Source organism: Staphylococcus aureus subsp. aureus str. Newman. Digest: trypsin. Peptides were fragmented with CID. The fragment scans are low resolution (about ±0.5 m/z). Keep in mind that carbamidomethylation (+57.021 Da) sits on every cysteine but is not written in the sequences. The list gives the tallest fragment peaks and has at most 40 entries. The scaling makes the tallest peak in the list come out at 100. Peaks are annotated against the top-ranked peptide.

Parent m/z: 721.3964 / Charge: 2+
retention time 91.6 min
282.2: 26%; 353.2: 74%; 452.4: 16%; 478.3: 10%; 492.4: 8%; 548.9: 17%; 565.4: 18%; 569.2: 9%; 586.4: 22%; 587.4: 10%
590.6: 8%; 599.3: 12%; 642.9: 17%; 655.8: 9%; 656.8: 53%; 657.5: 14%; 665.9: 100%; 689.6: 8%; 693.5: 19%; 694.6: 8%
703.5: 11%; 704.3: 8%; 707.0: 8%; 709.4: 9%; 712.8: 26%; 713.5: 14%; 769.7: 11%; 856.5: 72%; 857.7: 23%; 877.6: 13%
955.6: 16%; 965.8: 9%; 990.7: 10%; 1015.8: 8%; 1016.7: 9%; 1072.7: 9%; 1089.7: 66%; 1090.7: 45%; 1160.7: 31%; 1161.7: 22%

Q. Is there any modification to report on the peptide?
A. Yes. Reportable: a heavy SILAC label on R12.

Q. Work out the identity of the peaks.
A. 282.2 y2, 353.2 y3, 452.4 y4, 478.3 y8++, 565.4 y5, 569.2 b5-NH3, 586.4 b5, 587.4 b5 isotope, 599.3 y10++, 693.5 y6, 694.6 y6 isotope, 856.5 y7, 857.7 y7 isotope, 877.6 b7, 955.6 y8, 990.7 b8, 1072.7 b9-NH3, 1089.7 b9, 1090.7 b9 isotope, 1160.7 b10, 1161.7 b10 isotope

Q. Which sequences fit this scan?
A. MINQVYQLVAPR[Label:13C(6)15N(4)], probability 0.99

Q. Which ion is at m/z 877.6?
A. At m/z 877.6: b7, corresponding to the first 7 residues (MINQVYQ), charge 1+.

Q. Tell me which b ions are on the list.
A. b5, b7, b8, b9 and b10.

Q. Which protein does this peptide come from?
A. Ribulose-5-phosphate reductase (tarJ, A0A0H3K5U9), residues 1 to 12.